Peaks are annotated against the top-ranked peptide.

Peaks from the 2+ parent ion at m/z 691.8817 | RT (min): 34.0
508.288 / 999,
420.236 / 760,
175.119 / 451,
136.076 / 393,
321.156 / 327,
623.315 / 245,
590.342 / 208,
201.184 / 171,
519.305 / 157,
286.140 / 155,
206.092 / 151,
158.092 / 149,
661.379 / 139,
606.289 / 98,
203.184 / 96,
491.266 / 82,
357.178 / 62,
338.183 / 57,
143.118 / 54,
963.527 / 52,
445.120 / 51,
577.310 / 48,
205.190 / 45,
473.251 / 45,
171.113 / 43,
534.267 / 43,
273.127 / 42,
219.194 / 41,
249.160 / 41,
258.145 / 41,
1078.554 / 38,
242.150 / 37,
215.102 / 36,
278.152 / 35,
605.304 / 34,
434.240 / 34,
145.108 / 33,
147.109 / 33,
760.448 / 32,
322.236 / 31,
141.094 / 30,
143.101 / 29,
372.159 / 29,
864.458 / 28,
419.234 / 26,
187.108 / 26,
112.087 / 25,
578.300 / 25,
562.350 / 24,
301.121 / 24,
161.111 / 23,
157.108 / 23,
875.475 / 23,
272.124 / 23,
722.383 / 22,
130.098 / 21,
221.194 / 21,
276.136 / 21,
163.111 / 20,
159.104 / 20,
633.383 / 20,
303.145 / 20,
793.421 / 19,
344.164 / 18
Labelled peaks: y1 +R 175.119, y2 +Y 338.183, y4 +GL 508.288, y5 +N[Deamidated] 623.315, y6 +V 722.383, y7 +A 793.421, y8 +A 864.458, y9 +V 963.527, b1 +[iTRAQ8plex]-D 420.236, b2 +V 519.305, b3 +A 590.342, b4 +A 661.379, b5 +V 760.448, b6 +N[Deamidated] 875.475, y1-H2O 157.108, y1-NH3 158.092, y2-NH3 321.156, y3-NH3 434.240, y4-NH3 491.266, y5-NH3 606.289, a3 562.350, a4 633.383, int(VA-CO) 143.118, int(VA) 171.113, int(VN[Deamidated]-CO) 187.108, int(VN[Deamidated]) 215.102, int(VAA) 242.150, int(VN[Deamidated]G) 272.124, int(AVN[Deamidated]) 286.140, int(AAVN[Deamidated]) 357.178, imm(R-NH3) 112.087, imm(Y) 136.076
Peptide call: [iTRAQ8plex]-DVAAVN[Deamidated]GLYR
Confidence in the match: confident
Could also be: none in contention
Mods: an iTRAQ 8-plex tag on the N-terminus and deamidation on N6; Chemical formula: C54[13C]7H99N16[15N]O19; Mass error: -1.4 ppm; Matched intensity: 78%; Protein: ER membrane protein complex subunit 10 (Emc10, Q6AYH6); Protein positions: 100-109

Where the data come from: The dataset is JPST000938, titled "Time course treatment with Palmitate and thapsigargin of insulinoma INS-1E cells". Source species: Rattus rattus. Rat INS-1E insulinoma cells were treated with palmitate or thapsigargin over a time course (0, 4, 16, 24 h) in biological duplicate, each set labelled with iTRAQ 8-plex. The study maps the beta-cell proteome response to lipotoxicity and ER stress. Protease used: trypsin. MS instrument: LTQ Orbitrap Velos | fragmentation: HCD.